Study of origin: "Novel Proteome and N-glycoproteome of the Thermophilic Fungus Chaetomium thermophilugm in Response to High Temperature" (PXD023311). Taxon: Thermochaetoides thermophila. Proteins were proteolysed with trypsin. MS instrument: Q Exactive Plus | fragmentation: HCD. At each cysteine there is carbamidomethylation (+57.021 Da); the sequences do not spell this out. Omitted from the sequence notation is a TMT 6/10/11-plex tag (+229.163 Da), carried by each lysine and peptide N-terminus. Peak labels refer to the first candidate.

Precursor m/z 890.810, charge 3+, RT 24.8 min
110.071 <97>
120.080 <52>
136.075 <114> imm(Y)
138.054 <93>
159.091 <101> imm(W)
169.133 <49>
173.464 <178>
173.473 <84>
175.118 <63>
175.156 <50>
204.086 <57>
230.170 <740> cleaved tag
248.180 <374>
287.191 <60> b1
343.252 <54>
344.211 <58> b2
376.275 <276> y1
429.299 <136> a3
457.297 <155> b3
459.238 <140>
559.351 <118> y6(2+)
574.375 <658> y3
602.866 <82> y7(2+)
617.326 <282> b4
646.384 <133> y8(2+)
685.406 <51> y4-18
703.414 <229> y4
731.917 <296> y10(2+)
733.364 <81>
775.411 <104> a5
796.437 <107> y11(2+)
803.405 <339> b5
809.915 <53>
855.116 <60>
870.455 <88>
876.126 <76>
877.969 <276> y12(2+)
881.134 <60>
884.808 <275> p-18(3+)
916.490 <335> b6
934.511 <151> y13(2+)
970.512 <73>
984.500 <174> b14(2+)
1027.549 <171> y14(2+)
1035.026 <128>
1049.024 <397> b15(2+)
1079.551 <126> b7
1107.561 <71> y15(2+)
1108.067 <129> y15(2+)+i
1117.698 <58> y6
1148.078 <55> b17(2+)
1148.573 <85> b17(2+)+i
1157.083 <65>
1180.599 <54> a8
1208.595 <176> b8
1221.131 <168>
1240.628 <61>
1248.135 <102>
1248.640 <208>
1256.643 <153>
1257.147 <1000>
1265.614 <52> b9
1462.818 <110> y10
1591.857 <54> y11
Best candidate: GGLCWLYEGNSSGKEPTK - secure, 99%
Mods: only the fixed ones
Molecular formula: C110[13C]12H191N26[15N]3O35S
Monoisotopic mass: 2669.4092 Da
Backbone bonds with an ion: 15 of 17
Source protein: Pectate lyase (CTHT_0049540, G0SBA7)
Position in protein: 237-254
Order taken from the database: G13-K14, P16-T17